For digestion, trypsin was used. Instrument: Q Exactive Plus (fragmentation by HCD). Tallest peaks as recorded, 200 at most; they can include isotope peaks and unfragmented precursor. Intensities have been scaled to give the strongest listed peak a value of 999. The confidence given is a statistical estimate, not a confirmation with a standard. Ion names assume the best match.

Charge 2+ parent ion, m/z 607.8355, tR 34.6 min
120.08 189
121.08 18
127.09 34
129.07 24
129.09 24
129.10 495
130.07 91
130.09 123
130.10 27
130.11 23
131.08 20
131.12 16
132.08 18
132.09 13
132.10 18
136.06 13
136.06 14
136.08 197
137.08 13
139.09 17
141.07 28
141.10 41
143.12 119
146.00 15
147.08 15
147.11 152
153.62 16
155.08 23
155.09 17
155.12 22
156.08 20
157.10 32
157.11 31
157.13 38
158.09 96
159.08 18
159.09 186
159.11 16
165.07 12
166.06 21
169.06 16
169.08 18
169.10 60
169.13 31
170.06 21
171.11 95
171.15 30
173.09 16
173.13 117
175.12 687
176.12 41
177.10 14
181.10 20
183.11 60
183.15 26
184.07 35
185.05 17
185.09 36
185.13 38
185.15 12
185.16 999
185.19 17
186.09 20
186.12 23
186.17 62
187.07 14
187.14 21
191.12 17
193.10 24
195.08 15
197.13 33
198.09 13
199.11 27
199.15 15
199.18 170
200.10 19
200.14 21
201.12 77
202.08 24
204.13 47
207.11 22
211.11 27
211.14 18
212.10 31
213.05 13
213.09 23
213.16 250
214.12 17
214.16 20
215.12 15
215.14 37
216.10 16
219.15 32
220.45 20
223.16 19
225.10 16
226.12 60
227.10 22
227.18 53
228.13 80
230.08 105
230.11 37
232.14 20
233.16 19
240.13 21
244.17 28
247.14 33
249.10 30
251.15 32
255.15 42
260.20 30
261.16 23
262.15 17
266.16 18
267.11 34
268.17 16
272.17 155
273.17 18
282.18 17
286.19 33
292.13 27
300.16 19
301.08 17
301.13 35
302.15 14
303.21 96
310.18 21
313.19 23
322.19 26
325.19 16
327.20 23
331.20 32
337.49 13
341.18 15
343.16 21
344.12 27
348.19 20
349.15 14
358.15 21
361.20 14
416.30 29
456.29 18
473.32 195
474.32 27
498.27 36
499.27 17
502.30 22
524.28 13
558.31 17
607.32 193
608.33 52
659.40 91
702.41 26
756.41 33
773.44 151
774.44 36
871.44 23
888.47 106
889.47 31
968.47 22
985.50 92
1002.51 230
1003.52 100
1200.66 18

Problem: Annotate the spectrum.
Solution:
  143.12 internal-GI-CO
  157.11 y(1)-H2O
  158.09 y(1)-NH3
  159.09 imm(W)
  171.11 internal-GI
  175.12 y(1)
  176.12 y(1) isotope
  185.16 a(2)
  200.14 internal-LN-CO
  202.08 internal-ND-CO
  213.16 b(2)
  214.16 b(2) isotope
  228.13 internal-LN
  230.08 internal-ND
  286.19 y(2)-NH3
  301.13 internal-NW
  303.21 y(2)
  310.18 b(3)-NH3
  327.20 b(3)
  343.16 internal-LND
  344.12 internal-NDN
  358.15 internal-NWG
  416.30 y(3)
  456.29 y(4)-NH3
  473.32 y(4)
  659.40 y(5)
  756.41 y(6)-NH3
  773.44 y(6)
  774.44 y(6) isotope
  871.44 y(7)-NH3
  888.47 y(7)
  889.47 y(7) isotope
  1002.51 y(8)
  1003.52 y(8) isotope

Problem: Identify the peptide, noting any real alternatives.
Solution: VLNDNWGIKR, probability 99%

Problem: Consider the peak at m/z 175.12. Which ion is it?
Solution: Peak m/z 175.12 -> y(1): the last residue (R), charge 1+.

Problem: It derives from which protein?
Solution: Glyceraldehyde-3-phosphate dehydrogenase (CRU78_18480, A0A6A7RZI5, Candidatus Accumulibacter), residues 35 to 44; it is shared, with other genes numbering 1.

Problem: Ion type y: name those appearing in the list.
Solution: y1, y2, y3, y4, y5, y6, y7 and y8.

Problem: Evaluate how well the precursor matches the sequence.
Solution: Compared with the calculated m/z (607.8357), the error amounts to -0.3 ppm.